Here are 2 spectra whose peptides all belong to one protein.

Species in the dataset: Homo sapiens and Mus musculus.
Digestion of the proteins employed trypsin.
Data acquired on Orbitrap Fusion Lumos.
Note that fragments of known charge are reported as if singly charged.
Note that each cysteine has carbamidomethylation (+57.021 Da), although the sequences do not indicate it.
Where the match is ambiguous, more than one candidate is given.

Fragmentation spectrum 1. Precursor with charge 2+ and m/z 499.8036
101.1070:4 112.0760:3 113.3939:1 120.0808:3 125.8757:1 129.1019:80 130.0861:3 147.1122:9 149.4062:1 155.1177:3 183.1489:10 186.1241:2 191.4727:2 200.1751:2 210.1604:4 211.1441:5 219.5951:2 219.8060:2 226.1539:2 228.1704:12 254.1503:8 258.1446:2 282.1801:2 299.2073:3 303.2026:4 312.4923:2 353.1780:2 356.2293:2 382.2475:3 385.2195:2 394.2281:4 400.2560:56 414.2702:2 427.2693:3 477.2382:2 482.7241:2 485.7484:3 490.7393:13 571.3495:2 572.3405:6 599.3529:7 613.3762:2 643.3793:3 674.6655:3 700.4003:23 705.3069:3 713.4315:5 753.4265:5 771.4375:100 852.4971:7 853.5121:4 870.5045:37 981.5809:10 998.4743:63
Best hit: KVAGAATPK(+27.99)K [90%]
Fragment ions: y8 771.4375, y1-18 129.1019, y3 400.2560, y9 870.5045, y7 700.4003, b2 228.1704, y1 147.1122, int PK(+27.99) 254.1503, b7 599.3529, b9 852.4971, y5 572.3405, b2-17 211.1441, y8-18 753.4265, y2 303.2026, b2-18 210.1604, a1 101.1070, y6 643.3793, y3-18 382.2475, b3 299.2073, y1-17 130.0861, b5 427.2693, int PK(+27.99)-28 226.1539, b4 356.2293, a2 200.1751, b3-17 282.1801

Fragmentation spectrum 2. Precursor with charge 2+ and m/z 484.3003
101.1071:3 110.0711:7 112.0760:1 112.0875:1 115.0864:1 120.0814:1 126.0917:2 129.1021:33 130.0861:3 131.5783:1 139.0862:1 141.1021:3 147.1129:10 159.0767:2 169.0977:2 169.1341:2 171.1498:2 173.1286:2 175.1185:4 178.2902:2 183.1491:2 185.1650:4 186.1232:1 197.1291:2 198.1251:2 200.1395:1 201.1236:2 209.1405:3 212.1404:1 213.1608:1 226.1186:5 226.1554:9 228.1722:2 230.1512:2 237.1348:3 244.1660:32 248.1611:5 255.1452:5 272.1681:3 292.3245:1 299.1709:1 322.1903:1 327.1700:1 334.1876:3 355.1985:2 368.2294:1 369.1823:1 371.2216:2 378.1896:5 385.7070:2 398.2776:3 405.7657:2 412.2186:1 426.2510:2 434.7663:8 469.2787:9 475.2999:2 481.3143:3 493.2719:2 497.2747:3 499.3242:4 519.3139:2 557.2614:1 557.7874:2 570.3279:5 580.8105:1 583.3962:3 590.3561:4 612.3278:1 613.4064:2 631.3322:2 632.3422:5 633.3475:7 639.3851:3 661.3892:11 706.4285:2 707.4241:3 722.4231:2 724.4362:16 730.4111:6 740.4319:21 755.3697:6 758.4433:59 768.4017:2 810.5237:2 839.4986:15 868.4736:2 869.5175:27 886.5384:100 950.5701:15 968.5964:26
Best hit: KVK(+42.01)TPQPK [90%]
Fragment ions: y1-18 129.1021, y2 244.1660, y6 740.4319, b6 724.4362, y7 839.4986, y1 147.1129, y4 469.2787, y2-18 226.1554, y5 570.3279, b4 499.3242, b4-18 481.3143, y1-17 130.0861, a1 101.1071, int K(+42.01)TPQ 497.2747, b3 398.2776, b6-18 706.4285, y3-17 355.1985, y6-18 722.4231, immonium K(ac)-17 126.0917, b2 228.1722, p-18^2+ 475.2999

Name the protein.
Histone H1.3 (H1-3, P16402, Homo sapiens).

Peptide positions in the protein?
KVAGAATPKK (141-150), KVKTPQPK (177-184).

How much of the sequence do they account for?
They cover 8% of the protein, 18 of its 221 residues.